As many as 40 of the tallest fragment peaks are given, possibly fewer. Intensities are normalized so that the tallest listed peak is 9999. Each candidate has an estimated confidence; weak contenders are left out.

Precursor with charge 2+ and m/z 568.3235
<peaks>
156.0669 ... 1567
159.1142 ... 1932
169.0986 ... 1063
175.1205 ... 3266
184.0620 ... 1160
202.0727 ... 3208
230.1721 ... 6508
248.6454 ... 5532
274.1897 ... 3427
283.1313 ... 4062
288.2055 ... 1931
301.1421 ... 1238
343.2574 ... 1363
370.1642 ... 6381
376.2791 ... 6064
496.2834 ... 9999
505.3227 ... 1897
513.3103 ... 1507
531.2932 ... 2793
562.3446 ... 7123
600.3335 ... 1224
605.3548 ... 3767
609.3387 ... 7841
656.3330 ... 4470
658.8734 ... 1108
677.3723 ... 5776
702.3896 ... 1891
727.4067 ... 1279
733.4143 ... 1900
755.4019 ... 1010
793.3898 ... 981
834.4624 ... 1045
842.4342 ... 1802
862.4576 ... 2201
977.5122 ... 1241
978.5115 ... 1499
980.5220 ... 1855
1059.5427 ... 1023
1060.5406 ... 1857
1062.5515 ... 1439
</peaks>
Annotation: 175.1205 [y1 +R], 274.1897 [y2 +V], 531.2932 [y4 +QE], 793.3898 [y6 +FD], 343.2574 [b1 +[TMT6plex]-L], 605.3548 [b3 +FD], 733.4143 [b4 +Q], 862.4576 [b5 +E], 834.4624 [a5], 230.1721 [cleaved tag]
Match: [TMT6plex]-LFDQEVR (0.95)
Intensity explained: 23%
From protein: Urocanate reductase (Dhaf_4309, B8FUP4)
Organism: Desulfitobacterium hafniense
Precursor neutral mass: 1134.632 Da
Order not fixed by the main ion series: F2-D3

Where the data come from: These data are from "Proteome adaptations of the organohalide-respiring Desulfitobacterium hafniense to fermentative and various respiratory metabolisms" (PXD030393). This sample is of Desulfitobacterium hafniense DCB-2 origin. Experimental condition: strain: DCB-2; material: cells; extract: OFF-Gel peptide fraction; fraction: 01. The enzyme used for digestion was trypsin. Mass spectrometer: Orbitrap Fusion Lumos. Fragmentation method: HCD.